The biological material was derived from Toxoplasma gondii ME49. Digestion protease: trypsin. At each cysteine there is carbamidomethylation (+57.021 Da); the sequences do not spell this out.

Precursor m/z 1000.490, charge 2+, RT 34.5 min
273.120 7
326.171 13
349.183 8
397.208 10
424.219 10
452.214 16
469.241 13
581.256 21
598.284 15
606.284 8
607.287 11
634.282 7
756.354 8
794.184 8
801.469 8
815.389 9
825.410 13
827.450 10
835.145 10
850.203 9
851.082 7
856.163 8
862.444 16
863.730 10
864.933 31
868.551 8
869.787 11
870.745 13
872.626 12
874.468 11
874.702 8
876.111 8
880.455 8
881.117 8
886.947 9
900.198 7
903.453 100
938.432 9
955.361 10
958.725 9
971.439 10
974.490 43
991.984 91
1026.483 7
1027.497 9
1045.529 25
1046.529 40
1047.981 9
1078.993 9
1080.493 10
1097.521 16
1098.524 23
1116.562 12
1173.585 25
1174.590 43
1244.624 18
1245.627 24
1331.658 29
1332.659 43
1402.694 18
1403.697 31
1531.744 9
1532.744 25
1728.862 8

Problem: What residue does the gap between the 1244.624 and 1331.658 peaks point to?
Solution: The interval measures 87.034 and matches serine (S), residue mass 87.032.

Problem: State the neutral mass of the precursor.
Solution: 1998.965 Da, where the mass equals 2 times (m/z − 1.00728).

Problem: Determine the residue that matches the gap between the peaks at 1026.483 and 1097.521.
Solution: The observed gap, 71.038, agrees with the residue mass of alanine (A), 71.037.

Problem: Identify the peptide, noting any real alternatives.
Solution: QGSPVEASAGAAAPSLQESSR (99%)

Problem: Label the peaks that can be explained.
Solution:
ion	m/z
y_8	903.453
parent-NH3++	991.984
y_9	974.490
y_14 iso1	1332.659
y_15 iso1	1403.697
y_14	1331.658
y_10	1045.529
y_12	1173.585
y_13 iso1	1245.627
b_6-NH3	581.256
y_15	1402.694
y_13	1244.624
b_13	1097.521
b_5-NH3	452.214
b_6	598.284
int. PVE	326.171
b_5	469.241
y_11	1116.562
int. PVEA	397.208
b_13-NH3	1080.493
y_16	1531.744
y_3	349.183
y_5	606.284
b_8	756.354
b_12	1026.483
b_3	273.120

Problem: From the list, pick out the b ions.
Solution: b3, b5, b6, b8, b12 and b13.

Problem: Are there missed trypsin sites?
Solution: None present.

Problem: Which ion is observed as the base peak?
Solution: You are looking at y_8 at m/z 903.453, which corresponds to the last 8 residues (PSLQESSR), charge 1+.

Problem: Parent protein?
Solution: AP2 domain transcription factor AP2XI-2 (AP2XI2, A0A125YJB8), residues 2041 to 2061.